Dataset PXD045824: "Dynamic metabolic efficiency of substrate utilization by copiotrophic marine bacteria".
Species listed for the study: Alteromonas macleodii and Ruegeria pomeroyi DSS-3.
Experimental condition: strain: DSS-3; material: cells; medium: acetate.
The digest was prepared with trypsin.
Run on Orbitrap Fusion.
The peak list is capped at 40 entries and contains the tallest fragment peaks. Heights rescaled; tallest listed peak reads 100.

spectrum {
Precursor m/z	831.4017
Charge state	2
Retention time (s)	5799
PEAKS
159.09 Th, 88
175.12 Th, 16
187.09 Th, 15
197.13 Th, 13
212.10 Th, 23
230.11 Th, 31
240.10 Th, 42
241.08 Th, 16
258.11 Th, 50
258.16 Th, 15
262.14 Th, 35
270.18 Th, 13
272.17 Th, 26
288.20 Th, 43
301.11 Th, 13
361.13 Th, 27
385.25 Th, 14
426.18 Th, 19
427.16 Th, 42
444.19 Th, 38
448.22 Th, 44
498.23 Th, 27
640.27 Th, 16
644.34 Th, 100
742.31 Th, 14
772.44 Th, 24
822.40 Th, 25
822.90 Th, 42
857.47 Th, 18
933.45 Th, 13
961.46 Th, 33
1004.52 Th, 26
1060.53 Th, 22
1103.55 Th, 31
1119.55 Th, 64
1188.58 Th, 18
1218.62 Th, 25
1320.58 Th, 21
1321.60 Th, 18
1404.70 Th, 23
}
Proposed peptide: QEWVDTMKPVWDK
Conf.: near certain, 99%
Alternative assignments: n/a
Mods: none; Molecular formula: C76H112N18O22S; Intensity explained: 67%; Backbone bonds with an ion: 8 of 12; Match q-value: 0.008; Taxon: Ruegeria pomeroyi; Measured neutral mass: 1660.789 Da
Annotated peaks:
159.09,Imm-W
197.13,int. PV
230.11,a2
240.10,b2-18
241.08,b2-17
258.11,b2
262.14,y2
426.18,b3-18
427.16,b3-17
444.19,b3
448.22,y3
498.23,int. PVWD
640.27,b5-18
644.34,y5
772.44,y6
822.40,precursor-18^2
822.90,precursor-17^2
1004.52,y8
1119.55,y9
1218.62,y10
1404.70,y11